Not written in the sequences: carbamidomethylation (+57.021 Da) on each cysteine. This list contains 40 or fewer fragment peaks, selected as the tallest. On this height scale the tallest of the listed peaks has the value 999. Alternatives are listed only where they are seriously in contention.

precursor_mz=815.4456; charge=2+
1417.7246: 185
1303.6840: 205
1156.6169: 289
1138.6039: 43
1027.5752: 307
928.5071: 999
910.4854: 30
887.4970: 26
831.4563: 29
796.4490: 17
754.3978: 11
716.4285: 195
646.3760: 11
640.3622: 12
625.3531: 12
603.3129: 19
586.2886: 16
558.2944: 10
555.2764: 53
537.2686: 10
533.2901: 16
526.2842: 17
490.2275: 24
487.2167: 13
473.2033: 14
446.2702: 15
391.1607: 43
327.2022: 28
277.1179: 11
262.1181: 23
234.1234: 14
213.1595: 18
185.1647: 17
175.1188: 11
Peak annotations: 175.1188 -> y1, 185.1647 -> a2, 213.1595 -> b2, 234.1234 -> internal NF-CO, 262.1181 -> internal NF, 277.1179 -> internal FE, 327.2022 -> b3, 391.1607 -> internal NFE, 490.2275 -> internal NFEV, 526.2842 -> internal PDSLL, 586.2886 -> b5-NH3, 603.3129 -> b5, 625.3531 -> internal PDSLLV, 716.4285 -> y6, 831.4563 -> y7, 928.5071 -> y8, 1027.5752 -> y9, 1138.6039 -> y10-H2O, 1156.6169 -> y10, 1303.6840 -> y11, 1417.7246 -> y12
Candidate: VLNFEVPDSLLVER (99%)
Molecular formula: C74H120N18O23
Calculated mass: 1628.8774 Da
Intensity explained: 91%
Source protein: adenylate kinase (PPAR00522_LOCUS13274, A0A7S0V1Q0)
Location: 138-151
Observed mass: 1628.877 Da
Order not shown by the fragments: V1-L2, S9-E13

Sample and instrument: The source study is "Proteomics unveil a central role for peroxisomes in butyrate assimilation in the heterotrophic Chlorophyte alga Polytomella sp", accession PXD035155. Sampled organism(s): Polytomella sp. SAG 198.80. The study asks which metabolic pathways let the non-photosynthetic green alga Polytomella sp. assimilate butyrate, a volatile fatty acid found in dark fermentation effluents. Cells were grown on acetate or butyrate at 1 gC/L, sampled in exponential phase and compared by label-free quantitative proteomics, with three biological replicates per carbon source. The sample: strain: SAG 198.80; material: cells; medium: HBP medium with butyrate (1 gC/L); time: exponential growth phase. Protease used: trypsin. Instrument for these spectra: Q Exactive HF.